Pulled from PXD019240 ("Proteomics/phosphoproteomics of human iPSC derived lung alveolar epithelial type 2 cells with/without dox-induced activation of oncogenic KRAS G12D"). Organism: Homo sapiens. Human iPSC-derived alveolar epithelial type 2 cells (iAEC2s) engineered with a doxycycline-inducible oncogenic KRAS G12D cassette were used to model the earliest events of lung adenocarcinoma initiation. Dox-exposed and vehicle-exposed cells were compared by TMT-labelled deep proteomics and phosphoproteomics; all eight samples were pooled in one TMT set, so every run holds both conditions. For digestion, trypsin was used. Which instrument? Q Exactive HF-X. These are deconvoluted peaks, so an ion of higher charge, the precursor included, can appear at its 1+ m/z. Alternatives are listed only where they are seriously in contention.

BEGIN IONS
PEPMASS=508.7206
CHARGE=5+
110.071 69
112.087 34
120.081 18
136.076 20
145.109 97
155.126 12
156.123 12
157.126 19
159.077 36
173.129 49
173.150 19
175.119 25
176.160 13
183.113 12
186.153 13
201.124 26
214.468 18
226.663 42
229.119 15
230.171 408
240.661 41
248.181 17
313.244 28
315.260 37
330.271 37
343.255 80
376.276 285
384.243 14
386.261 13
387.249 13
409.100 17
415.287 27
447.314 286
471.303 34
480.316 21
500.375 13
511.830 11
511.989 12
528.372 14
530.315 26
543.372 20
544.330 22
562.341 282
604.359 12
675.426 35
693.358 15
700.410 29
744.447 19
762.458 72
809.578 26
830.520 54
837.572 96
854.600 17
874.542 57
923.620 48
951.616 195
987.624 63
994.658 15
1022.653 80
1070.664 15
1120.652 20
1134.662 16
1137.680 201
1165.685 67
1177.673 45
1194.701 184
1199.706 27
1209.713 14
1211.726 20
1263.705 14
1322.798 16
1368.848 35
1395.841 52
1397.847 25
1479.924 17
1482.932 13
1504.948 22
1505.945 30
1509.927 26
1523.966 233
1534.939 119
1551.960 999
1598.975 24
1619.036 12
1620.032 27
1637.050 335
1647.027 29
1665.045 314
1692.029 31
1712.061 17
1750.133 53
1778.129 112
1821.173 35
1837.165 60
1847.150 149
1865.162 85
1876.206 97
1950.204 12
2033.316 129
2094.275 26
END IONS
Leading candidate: (tmt)-IHK(tmt)NADGK(tmt)IISLDAK(tmt)
Reliability: near certain, 99%
Also possible: none in contention
Error: -0.1 ppm | Intensity explained: 76% | Cleavages seen: 14 of 14 | Residues the ladder does not order: none
Peak annotations:
| m/z | ion |
|---|---|
| 376.276 | y1 |
| 447.314 | y2 |
| 562.341 | y3 |
| 675.426 | y4 |
| 762.458 | y5 |
| 343.255 | b1 |
| 480.316 | b2 |
| 240.661 | b2²⁺ |
| 837.572 | b3 |
| 951.616 | b4 |
| 1022.653 | b5 |
| 511.830 | b5²⁺ |
| 1137.680 | b6 |
| 1194.701 | b7 |
| 1551.960 | b8 |
| 1665.045 | b9 |
| 1778.129 | b10 |
| 1865.162 | b11 |
| 544.330 | y3-H2O |
| 744.447 | y5-H2O |
| 1120.652 | b6-NH3 |
| 1177.673 | b7-NH3 |
| 1534.939 | b8-NH3 |
| 1647.027 | b9-H2O |
| 1847.150 | b11-H2O |
| 315.260 | a1 |
| 809.578 | a3 |
| 923.620 | a4 |
| 994.658 | a5 |
| 1523.966 | a8 |
| 1637.050 | a9 |
| 1750.133 | a10 |
| 1837.165 | a11 |
| 173.129 | internal IS-CO |
| 183.113 | internal IS-H2O |
| 201.124 | internal IS |
| 229.119 | internal LD |
| 415.287 | internal GK(tmt) |
| 528.372 | internal GK(tmt)I |
| 530.315 | internal DGK(tmt) |
| 110.071 | H immonium |
| 230.171 | intact tag |